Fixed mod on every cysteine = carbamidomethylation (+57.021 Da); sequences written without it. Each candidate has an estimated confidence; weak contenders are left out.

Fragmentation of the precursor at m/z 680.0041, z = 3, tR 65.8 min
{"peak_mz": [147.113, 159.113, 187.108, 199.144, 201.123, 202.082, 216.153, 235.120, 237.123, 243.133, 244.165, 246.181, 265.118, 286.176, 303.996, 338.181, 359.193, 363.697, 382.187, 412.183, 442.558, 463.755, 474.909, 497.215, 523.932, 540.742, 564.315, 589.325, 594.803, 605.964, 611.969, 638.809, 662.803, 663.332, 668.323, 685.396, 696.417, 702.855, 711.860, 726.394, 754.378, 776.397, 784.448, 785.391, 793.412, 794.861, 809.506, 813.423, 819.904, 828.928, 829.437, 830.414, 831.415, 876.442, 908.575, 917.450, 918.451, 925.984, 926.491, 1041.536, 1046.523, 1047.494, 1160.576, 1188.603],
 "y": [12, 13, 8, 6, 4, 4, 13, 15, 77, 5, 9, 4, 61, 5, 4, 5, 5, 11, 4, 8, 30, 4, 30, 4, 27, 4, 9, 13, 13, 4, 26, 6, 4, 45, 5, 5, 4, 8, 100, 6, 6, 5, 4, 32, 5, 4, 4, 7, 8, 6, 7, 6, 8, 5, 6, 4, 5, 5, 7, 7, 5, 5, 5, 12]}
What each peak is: 147.11 (y1), 244.17 (y2), 685.40 (y6), 784.45 (y7), 793.41 (y15^2+), 828.93 (y16^2+), 829.44 (y16^2+ isotope)
Leading candidate: FSM[Oxidation]AGFKGEGPEVDVNLPK, 0.90
Modified residues: oxidation on M3
Calculated mass: 2036.9877 Da
Precursor error: +1.3 ppm
Bond coverage: 6 of 18
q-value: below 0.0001
Protein match: AHNAK nucleoprotein (AHNAK, A0A3Q1NE82)
Protein positions: 887-905
Organism: Bos taurus
Measured neutral mass: 2036.990 Da
Order taken from the database: F1-M3, G5-E12, D14-L17

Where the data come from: Source organism: Bos taurus. The sample: material: testes parenchyma. Peptides were produced with trypsin as the protease. The measurements used Q Exactive as the mass spectrometer and HCD for fragmentation.